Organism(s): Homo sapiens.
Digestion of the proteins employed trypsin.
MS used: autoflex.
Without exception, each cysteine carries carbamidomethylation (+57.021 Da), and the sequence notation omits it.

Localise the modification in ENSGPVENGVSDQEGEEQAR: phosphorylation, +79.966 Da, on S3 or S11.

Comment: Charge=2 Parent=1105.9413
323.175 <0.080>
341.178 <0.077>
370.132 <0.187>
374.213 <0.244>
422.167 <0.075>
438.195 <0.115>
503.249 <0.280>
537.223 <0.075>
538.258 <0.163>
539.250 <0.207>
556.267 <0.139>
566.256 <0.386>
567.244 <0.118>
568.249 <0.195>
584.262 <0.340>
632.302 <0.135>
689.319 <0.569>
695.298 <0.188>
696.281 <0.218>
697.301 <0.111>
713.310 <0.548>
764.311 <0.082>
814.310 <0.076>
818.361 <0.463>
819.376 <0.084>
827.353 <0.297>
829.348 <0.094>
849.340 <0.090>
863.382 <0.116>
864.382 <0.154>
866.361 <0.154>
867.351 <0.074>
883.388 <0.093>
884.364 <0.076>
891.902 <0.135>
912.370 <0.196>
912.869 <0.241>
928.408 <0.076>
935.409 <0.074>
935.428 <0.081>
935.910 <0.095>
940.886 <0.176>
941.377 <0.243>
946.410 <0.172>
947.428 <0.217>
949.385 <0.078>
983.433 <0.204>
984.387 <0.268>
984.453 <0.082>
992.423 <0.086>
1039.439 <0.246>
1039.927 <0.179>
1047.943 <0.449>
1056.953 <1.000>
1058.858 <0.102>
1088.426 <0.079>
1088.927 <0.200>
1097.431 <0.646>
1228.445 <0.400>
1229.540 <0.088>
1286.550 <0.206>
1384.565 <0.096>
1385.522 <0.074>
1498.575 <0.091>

The site that agrees with b6 at 584.262, b7 at 713.310 and y10 at 1228.445 is S11 and not S3. The modified residue is S11: ENSGPVENGVS(+79.97)DQEGEEQAR.

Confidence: confident, 99%
Annotation: 374.213 (y3) | 503.249 (y4) | 632.302 (y5) | 689.319 (y6) | 818.361 (y7) | 946.410 (y8) | 1228.445 (y10) | 1384.565 (y12) | 1498.575 (y13) | 814.310 (y14²⁺) | 912.370 (y16²⁺) | 940.886 (y17²⁺) | 984.387 (y18²⁺) | 584.262 (b6) | 713.310 (b7) | 827.353 (b8) | 884.364 (b9) | 983.433 (b10) | 928.408 (y8-H2O) | 1229.540 (y11-H3PO4) | 1286.550 (y12-H3PO4) | 863.382 (y16-H3PO4²⁺) | 891.902 (y17-H3PO4²⁺) | 935.409 (y18-H3PO4²⁺) | 992.423 (y19-H3PO4²⁺) | 370.132 (b4-H2O) | 566.256 (b6-H2O) | 567.244 (b6-NH3) | 695.298 (b7-H2O) | 696.281 (b7-NH3) | 866.361 (b9-H2O) | 867.351 (b9-NH3) | 556.267 (a6) | 1056.953 (p-H3PO4²⁺) | 1097.431 (p-NH3²⁺) | 912.869 (y16²⁺ 13C) | 935.910 (y18-H3PO4²⁺ 13C)